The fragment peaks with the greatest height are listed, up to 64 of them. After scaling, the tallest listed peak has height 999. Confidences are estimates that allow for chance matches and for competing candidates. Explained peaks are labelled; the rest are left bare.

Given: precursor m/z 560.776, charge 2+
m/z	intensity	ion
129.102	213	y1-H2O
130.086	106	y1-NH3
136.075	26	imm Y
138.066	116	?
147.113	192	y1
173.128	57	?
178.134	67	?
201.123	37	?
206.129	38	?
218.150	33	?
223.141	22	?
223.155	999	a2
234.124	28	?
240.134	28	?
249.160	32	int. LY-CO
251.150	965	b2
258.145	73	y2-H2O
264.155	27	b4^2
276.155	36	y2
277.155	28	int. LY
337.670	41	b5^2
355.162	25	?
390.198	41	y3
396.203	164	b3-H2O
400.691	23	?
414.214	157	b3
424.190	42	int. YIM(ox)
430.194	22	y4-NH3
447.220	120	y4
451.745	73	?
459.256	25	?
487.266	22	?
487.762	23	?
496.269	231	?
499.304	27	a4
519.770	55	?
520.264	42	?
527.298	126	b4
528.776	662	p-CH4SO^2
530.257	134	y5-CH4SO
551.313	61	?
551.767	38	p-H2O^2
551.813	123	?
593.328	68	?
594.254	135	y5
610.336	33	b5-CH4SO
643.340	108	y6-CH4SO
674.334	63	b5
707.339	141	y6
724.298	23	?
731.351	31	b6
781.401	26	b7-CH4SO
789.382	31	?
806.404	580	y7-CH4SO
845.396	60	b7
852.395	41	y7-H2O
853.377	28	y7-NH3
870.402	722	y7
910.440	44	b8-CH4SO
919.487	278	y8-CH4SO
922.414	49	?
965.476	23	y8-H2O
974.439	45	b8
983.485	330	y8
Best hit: HLYIM(ox)GNEK
P(correct): 99%
PTMs: oxidation on M5 | Formula: C49H77N13O15S | Monoisotopic mass: 1119.5383 Da | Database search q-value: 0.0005 | From protein: Hepatocyte growth factor (HGF, P14210) | Protein positions: 633-641 | Taxon: Homo sapiens | Neutral mass: 1119.537 Da | Residues whose order the peaks leave open: none

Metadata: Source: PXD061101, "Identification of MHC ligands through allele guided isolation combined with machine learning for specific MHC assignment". Source species: Homo sapiens. W6/32 immunoprecipitation of MHC class I from CHAPS lysates, TFA elution, split onto C18 Sep-Pak with 5/20/35/50% ACN or sequential elution, C18 desalting; nanoLC (EASY-nLC 1200, C18-AQ, 44 min) on Orbitrap Exploris 480 / Q Exactive, DDA. The sample: strain: LP-1; material: cell line MHC class I immunopeptides; extract: 35% acetonitrile C18 elution. Data were acquired on peptides that had not been treated with a protease. Fragmentation method: HCD.